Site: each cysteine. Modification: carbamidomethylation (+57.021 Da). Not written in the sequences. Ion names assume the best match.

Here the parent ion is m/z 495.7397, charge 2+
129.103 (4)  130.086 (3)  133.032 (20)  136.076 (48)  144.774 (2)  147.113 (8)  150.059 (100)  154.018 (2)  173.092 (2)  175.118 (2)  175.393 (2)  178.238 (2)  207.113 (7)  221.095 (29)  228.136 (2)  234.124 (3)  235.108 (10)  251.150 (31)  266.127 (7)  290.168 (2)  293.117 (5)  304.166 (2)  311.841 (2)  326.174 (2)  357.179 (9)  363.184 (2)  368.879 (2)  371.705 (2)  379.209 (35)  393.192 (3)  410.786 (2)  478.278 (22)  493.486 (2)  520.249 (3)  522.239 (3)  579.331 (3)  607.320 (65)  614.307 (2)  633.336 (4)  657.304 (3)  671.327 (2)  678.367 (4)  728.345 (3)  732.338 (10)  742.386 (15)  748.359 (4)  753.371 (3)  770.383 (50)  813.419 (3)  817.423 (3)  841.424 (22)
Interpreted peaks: {"Imm-Y": 136.076, "y1+": 150.059, "int. YA-CO": 207.113, "y2+": 221.095, "int. QV": 228.136, "int. YA": 235.108, "b2+": 251.150, "int. HQ": 266.127, "b5++": 304.166, "int. QVE": 357.179, "b3+": 379.209, "b4+": 478.278, "b5+": 607.320, "a6+": 742.386, "b6+": 770.383, "b7+": 841.424}
ID: LHQVEYAM 0.99
Mods: none; Formula: C44H67N11O13S; Calculated monoisotopic mass: 989.4641 Da; Precursor mass error: +0.8 ppm; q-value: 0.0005

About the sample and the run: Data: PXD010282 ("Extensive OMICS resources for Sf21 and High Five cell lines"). Species listed for the study: Spodoptera frugiperda and Trichoplusia ni. Conditions of this sample: strain: High Five; material: cells; extract: tryptic peptides, high pH reversed-phase prefractionated; method: MaxQuant Andromeda peak list, HCD FTMS. Proteolytic enzyme: trypsin. Fragments with a clear isotope pattern were recalculated as singly charged ions.